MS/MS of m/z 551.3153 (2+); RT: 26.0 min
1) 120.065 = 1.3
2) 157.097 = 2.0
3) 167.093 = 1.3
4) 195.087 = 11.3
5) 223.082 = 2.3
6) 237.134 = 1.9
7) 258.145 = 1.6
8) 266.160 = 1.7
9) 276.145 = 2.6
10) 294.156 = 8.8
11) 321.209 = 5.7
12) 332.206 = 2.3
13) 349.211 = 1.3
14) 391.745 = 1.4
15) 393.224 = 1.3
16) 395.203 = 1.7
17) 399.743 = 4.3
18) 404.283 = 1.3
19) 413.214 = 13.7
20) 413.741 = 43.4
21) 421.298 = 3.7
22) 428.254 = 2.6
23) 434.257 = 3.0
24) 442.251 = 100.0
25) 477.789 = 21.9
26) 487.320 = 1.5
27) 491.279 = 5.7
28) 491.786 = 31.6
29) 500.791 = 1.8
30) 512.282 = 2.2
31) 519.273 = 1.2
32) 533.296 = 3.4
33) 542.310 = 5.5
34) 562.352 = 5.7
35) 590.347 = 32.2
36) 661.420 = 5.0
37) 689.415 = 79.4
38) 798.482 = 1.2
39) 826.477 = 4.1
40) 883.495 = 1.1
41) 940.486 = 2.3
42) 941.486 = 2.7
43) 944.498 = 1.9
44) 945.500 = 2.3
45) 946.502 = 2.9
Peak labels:
y1 +T	120.065
y4 +HGV	413.214
y5 +V	512.282
b1 +[TMTpro]-E	434.257
b2 +G	491.279
b3 +V	590.347
b4 +V	689.415
b5 +H	826.477
b5++	413.741
b6 +G	883.495
b6++	442.251
b7++ +V	491.786
y3-H2O	258.145
y4-H2O	395.203
a3	562.352
a4	661.420
a5	798.482
p-H2O++	542.310
GV internal	157.097
HG-CO internal	167.093
HG internal	195.087
VH internal	237.134
VHG internal	294.156
GVVH internal	393.224
ID: [TMTpro]-EGVVHGVT
Chance of being right: 99%
Chemical formula: C42[13C]7H81N11[15N]2O15 | Error: +0.9 ppm | Share of listed intensity explained: 84% | Backbone bonds with an ion: 7 of 7 | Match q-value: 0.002 | Protein: Alpha-synuclein (Snca, O55042) | Organism: Mus musculus | Precursor neutral mass: 1100.616 Da | Cleavage: one end was not made by the enzyme

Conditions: Sample species: Mus musculus. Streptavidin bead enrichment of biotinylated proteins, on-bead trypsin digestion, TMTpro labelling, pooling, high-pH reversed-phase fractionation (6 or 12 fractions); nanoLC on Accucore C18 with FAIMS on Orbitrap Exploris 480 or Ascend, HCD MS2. The sample: extract: streptavidin-enriched biotinylated proteins; fraction: fraction 2. Digested with trypsin. Precursors were fragmented using HCD.